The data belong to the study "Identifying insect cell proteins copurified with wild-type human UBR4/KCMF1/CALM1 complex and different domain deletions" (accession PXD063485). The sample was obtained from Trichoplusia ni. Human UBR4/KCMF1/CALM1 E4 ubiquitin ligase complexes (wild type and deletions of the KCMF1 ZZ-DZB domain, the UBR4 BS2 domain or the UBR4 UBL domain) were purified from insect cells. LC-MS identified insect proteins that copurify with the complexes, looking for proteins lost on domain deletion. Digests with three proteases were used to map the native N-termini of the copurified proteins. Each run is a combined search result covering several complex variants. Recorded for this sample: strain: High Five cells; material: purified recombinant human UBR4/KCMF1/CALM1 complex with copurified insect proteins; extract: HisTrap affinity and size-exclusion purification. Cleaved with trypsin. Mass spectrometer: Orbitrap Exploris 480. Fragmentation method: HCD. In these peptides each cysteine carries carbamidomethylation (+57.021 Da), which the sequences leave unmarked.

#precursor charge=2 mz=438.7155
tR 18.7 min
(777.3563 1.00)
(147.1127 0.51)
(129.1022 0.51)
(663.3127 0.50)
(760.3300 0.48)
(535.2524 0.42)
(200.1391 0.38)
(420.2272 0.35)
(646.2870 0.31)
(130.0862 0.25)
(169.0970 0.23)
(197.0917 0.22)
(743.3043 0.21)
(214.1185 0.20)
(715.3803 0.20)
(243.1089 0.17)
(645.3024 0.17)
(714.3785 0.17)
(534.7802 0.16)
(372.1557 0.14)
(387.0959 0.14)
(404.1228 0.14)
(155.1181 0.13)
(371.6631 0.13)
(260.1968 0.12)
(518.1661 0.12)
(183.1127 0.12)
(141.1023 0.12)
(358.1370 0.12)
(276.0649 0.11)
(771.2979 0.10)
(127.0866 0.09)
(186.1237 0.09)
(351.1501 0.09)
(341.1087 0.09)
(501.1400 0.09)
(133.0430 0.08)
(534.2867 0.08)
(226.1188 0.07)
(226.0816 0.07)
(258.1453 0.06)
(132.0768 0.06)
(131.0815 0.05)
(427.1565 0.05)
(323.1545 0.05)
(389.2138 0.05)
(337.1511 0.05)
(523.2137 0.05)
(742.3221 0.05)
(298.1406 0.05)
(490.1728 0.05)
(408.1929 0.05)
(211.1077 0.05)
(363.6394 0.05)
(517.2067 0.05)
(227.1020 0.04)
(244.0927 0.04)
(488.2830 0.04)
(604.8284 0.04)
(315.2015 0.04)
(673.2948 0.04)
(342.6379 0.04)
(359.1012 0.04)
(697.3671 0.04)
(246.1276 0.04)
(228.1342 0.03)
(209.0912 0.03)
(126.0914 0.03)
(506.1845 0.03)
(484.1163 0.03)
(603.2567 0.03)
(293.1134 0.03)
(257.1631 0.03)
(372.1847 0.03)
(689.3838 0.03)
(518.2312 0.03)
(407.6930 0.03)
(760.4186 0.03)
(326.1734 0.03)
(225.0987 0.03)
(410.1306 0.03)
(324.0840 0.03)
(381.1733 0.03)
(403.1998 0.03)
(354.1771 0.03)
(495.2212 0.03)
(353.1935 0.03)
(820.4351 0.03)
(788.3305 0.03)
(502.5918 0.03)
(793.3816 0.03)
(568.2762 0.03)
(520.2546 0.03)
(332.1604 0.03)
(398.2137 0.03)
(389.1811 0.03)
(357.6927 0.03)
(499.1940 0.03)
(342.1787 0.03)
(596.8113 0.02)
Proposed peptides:
1. VNQDCIK: 0.99
Chemical formula: C35H61N11O13S; Calculated mass: 875.4171 Da; Precursor error: -0.7 ppm; Intensity explained: 57%; Backbone bonds with an ion: 6 of 6
Matched peaks: 129.1022 y1-H2O | 130.0862 y1-NH3 | 133.0430 imm. C(cam) | 147.1127 y1 | 186.1237 a2 | 197.0917 b2-NH3 | 214.1185 b2 | 243.1089 int(NQ) | 244.0927 int(QD) | 260.1968 y2 | 276.0649 int(DC) | 323.1545 y5-H2O^2 | 332.1604 y5^2 | 342.1787 b3 | 358.1370 int(NQD) | 389.1811 y6^2 | 403.1998 y3-NH3 | 404.1228 int(QDC) | 420.2272 y3 | 517.2067 int(QDCI) | 518.1661 int(NQDC) | 518.2312 y4-NH3 | 535.2524 y4 | 645.3024 y5-H2O | 646.2870 y5-NH3 | 663.3127 y5 | 760.3300 y6-NH3 | 777.3563 y6